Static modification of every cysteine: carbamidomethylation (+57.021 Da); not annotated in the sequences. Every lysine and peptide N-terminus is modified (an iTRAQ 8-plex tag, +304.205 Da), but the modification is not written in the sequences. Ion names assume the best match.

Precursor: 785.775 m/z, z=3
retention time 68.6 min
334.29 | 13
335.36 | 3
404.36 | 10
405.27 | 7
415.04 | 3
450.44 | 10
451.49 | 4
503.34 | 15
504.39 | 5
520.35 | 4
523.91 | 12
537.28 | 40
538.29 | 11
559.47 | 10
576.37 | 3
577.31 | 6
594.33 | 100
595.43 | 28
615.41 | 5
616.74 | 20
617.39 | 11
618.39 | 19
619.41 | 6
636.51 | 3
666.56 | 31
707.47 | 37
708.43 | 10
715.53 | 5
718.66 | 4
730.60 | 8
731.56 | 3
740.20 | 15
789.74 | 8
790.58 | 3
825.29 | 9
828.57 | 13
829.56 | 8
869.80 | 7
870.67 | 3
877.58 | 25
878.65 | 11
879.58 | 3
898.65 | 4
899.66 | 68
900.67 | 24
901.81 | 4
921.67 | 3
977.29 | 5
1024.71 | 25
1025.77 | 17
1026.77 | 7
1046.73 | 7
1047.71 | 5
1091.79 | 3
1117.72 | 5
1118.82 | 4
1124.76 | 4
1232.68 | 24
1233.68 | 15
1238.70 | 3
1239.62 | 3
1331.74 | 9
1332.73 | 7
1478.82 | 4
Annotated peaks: 594.33 (y5+), 899.66 (b6+), 537.28 (y4+), 707.47 (y6+), 666.56 (b10++), 595.43 (y5+ isotope), 1024.71 (y9+), 877.58 (y8+), 1232.68 (b9+), 900.67 (b6+ isotope), 616.74 (b9++), 618.39 (b3+), 1025.77 (y9+ isotope), 503.34 (b2+), 1233.68 (b9+ isotope), 740.20 (b11++), 828.57 (b5+), 523.91 (b7++), 878.65 (y8+ isotope), 538.29 (y4+ isotope), 404.36 (b1+), 450.44 (b6++), 559.47 (b8++), 708.43 (y6+ isotope), 825.29 (b13++), 1331.74 (b10+), 829.56 (b5+ isotope), 789.74 (b12++), 1046.73 (b7+), 869.80 (y16++), 1332.73 (b10+ isotope), 577.31 (y5-NH3+), 619.41 (b3+ isotope), 1117.72 (b8+), 1047.71 (b7+ isotope), 715.53 (b4+), 504.39 (b2+ isotope), 520.35 (y4-NH3+), 1478.82 (b11+), 1118.82 (b8+ isotope), 1238.70 (y11+), 576.37 (y5-H2O+), 1239.62 (y11+ isotope)
Likeliest peptide: VVDPLAFADVFVALGPQHR (0.99)
Calculated mass: 2354.3054 Da
Intensity explained: 87%
Bonds covered: 15 of 18
From protein: Hyaluronan and proteoglycan link protein 4 (Hapln4, A0ABK0LGA2)
Location: 199-217
Order not fixed by the main ion series: P16-R19

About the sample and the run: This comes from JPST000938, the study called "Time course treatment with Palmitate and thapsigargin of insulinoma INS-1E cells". The sample was obtained from Rattus rattus. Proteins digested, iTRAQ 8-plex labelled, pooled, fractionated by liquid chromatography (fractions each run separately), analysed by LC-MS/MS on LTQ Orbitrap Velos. Experimental condition: material: INS-1E insulinoma cells; strain: INS-1E. Protease: trypsin. The fragmentation method was CID, and the measurements were made on LTQ Orbitrap Velos. Fragment tolerance: 0.5 m/z.